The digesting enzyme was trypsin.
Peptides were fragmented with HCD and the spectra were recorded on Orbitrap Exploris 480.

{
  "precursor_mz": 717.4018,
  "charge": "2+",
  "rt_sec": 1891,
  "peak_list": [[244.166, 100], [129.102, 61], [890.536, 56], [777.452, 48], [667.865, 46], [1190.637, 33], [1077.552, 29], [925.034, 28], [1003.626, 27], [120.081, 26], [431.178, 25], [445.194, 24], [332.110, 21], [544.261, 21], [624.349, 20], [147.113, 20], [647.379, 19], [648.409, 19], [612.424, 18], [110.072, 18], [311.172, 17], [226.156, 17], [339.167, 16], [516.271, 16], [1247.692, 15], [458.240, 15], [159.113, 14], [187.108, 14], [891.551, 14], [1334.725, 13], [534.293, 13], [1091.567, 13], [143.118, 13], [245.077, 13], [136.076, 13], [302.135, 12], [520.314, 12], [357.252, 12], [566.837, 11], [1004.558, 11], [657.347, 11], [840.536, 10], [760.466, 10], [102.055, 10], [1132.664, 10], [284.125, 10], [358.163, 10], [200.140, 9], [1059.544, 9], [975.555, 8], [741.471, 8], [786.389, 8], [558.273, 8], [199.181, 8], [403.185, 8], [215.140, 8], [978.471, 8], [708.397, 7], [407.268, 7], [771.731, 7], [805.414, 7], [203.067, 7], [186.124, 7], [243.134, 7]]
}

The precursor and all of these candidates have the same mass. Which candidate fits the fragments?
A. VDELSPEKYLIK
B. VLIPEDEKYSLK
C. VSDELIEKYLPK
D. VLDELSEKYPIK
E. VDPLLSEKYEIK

Answer C: VSDELIEKYLPK.

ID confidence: almost certain
Peak identities: 147.113 y1, 244.166 y2, 357.252 y3, 520.314 y4, 648.409 y5, 777.452 y6, 890.536 y7, 1003.626 y8, 1132.664 y9, 566.837 y9^2+, 1247.692 y10, 624.349 y10^2+, 1334.725 y11, 667.865 y11^2+, 187.108 b2, 302.135 b3, 431.178 b4, 544.261 b5, 657.347 b6, 786.389 b7, 1077.552 b9, 1190.637 b10, 129.102 y1-H2O, 226.156 y2-H2O, 284.125 b3-H2O, 1059.544 b9-H2O, 159.113 a2, 403.185 a4, 516.271 a5, 708.397 p-H2O^2+, 203.067 int SD, 215.140 int EL-CO, 243.134 int EL, 245.077 int DE, 332.110 int SDE, 358.163 int DEL, 445.194 int SDEL, 534.293 int IEKY, 102.055 E immonium, 136.076 Y immonium